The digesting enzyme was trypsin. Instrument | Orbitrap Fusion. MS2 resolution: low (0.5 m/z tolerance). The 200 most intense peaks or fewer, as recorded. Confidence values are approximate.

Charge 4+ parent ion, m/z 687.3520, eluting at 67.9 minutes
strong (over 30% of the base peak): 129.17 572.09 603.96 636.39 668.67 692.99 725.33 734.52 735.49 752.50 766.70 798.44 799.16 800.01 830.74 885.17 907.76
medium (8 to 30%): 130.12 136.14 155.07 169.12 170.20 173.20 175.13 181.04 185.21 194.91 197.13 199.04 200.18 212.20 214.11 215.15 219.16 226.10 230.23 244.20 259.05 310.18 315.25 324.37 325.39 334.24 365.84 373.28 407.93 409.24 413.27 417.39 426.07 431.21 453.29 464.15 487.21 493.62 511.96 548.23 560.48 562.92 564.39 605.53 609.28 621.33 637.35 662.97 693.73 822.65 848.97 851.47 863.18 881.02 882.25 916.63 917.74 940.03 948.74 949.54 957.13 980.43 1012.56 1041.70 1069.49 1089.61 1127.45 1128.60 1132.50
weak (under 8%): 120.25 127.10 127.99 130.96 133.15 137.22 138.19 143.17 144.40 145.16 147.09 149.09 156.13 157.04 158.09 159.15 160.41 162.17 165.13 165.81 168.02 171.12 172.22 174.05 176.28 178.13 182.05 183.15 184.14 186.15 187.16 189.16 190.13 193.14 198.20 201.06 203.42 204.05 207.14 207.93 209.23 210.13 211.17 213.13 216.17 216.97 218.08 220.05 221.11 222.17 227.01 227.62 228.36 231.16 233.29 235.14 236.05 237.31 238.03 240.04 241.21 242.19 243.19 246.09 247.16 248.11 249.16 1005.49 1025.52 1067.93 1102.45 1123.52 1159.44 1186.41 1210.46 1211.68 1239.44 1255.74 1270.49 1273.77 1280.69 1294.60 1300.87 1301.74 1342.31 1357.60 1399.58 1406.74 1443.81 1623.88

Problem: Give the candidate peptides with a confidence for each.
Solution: ENAKPVIVATQM[Oxidation]LESM[Oxidation]IENSRPTR - 0.99

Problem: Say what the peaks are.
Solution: y1 175.13, y3++ 187.16, b2-H2O 226.10, b2 244.20, y2-NH3 259.05, b3 315.25, y6++ 365.84, y3 373.28, y9++ 560.48, y10++ 603.96, y15+++ 609.28, b6-H2O 621.33, y11++ 668.67, y12++ 725.33, b7-H2O 734.52, b7-H2O 13C 735.49, b7 752.50, y13++ 798.44, b8 851.47, y16++ 948.74, b10-H2O 1005.49, b12-H2O 1280.69

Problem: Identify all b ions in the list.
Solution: b2, b3, b7 and b8.

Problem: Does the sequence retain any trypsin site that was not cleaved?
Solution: No, none.

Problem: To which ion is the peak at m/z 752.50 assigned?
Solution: The ion observed at m/z 752.50 is b7. It represents the first 7 residues (ENAKPVI), charge 1+.